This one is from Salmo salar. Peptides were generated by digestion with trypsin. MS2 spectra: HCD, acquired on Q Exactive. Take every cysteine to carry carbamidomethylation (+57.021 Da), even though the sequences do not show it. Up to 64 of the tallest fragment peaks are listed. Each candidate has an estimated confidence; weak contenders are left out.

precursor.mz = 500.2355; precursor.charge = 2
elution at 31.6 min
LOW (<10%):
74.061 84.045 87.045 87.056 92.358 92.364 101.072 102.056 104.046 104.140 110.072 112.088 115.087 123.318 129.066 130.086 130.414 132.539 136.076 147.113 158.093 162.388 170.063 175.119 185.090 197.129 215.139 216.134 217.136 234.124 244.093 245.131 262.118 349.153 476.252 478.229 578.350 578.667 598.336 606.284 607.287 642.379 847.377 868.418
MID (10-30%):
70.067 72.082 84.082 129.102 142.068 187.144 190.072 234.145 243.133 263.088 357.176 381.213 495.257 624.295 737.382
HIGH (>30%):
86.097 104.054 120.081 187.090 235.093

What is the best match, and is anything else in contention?
1. MMLENFSK: 0.99

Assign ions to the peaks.
- immonium E-H2O, 84.045
- immonium K-NH3, 84.082
- immonium L/I, 86.097
- immonium N, 87.056
- immonium E, 102.056
- immonium M, 104.054
- immonium F, 120.081
- y1-H2O, 129.102
- y1-NH3, 130.086
- y1, 147.113
- int LE-CO, 215.139
- y2-H2O, 216.134
- int ML-CO, 217.136
- int NF-CO, 234.124
- y2, 234.145
- a2, 235.093
- int LE, 243.133
- int EN, 244.093
- int ML, 245.131
- int NF, 262.118
- b2, 263.088
- int NFS, 349.153
- int LEN, 357.176
- y3, 381.213
- y4-NH3, 478.229
- y4, 495.257
- y5-H2O, 606.284
- y5, 624.295
- y6, 737.382
- y7, 868.418

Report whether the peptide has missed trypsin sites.
No missed sites.

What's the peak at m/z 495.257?
It is y4 at m/z 495.257: the last 4 residues (NFSK), charge 1+.

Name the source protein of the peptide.
Glutathione S-transferase omega (GSTO1, B9ENX5), residues 113 to 120.

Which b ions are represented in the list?
b2.